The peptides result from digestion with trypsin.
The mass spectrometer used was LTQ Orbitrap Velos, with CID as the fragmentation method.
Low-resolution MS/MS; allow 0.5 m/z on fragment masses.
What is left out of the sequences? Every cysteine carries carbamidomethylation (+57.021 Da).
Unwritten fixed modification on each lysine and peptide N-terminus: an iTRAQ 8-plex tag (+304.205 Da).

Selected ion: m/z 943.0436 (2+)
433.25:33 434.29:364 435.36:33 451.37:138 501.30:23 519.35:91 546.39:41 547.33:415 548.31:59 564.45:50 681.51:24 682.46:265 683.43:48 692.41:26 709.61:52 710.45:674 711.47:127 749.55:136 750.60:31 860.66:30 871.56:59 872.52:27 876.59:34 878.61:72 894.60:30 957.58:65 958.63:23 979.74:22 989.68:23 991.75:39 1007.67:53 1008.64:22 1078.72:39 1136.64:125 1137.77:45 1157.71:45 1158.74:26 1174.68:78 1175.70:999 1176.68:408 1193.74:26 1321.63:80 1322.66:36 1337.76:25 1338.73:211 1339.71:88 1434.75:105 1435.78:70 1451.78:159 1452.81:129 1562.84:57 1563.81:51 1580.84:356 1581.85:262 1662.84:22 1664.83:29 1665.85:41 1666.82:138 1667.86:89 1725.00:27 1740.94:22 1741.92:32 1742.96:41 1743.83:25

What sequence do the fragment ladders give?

For precursor m/z 943.0436 and charge 2+: neutral mass 1884.073 Da.

y ladder, starting at 19.018 for water plus a proton, read from the C-terminus:
y1 451.37: +432.35 = K(+304.21)
y2 564.45: +113.08 = L/I
y4 749.55: +185.10 = a gap consistent with A + N, or G + Q
y5 878.61: +129.06 = E
y6 991.75: +113.14 = L/I
y7 1078.72: +86.97 = S
y8 1175.70: +96.98 = P
y9 1338.73: +163.03 = Y
y10 1451.78: +113.05 = L/I
Taking the last y ion from MH+ leaves 433.30 = E with the terminal +304.21

b series, N-terminal residue first, counted from a proton (1.007):
b1 434.29: +433.28 = E with the terminal +304.21
b2 547.33: +113.04 = L/I
b3 710.45: +163.12 = Y
b5 894.60: +184.15 = a gap consistent with A + L/I, or P + S
b6 1007.67: +113.07 = L/I
b7 1136.64: +128.97 = E
b8 1193.74: +57.10 = G
b9 1321.63: +127.89 = Q
b10 1434.75: +113.12 = L/I
Mass difference, last b ion to MH+ minus H2O: 432.32 = K(+304.21)

Sequence matched: ELYPSLEGQLK (theoretical mass 1884.082 Da). The masses do not tell L from I, so that choice is not read from the ladders.

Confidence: very high
Assigned peaks: 1175.70 y_8+, 710.45 b_3+, 547.33 b_2+, 1176.68 y_8+ M+1, 434.29 b_1+, 682.46 a_3+, 1338.73 y_9+, 1451.78 y_10+, 451.37 y_1+, 749.55 y_4+, 1452.81 y_10+ M+1, 711.47 b_3+ M+1, 1136.64 b_7+, 1434.75 b_10+, 519.35 a_2+, 1339.71 y_9+ M+1, 1321.63 b_9+, 878.61 y_5+, 1435.78 b_10+ M+1, 548.31 b_2+ M+1, 1007.67 b_6+, 564.45 y_2+, 1137.77 b_7+ M+1, 1157.71 y_8-H2O+, 546.39 y_2-H2O+, 991.75 y_6+, 1078.72 y_7+, 1322.66 b_9+ M+1, 876.59 b_5-H2O+, 433.25 y_1-H2O+, 435.36 b_1+ M+1, 750.60 y_4+ M+1, 860.66 y_5-H2O+, 894.60 b_5+, 1193.74 b_8+, 989.68 b_6-H2O+, 1008.64 b_6+ M+1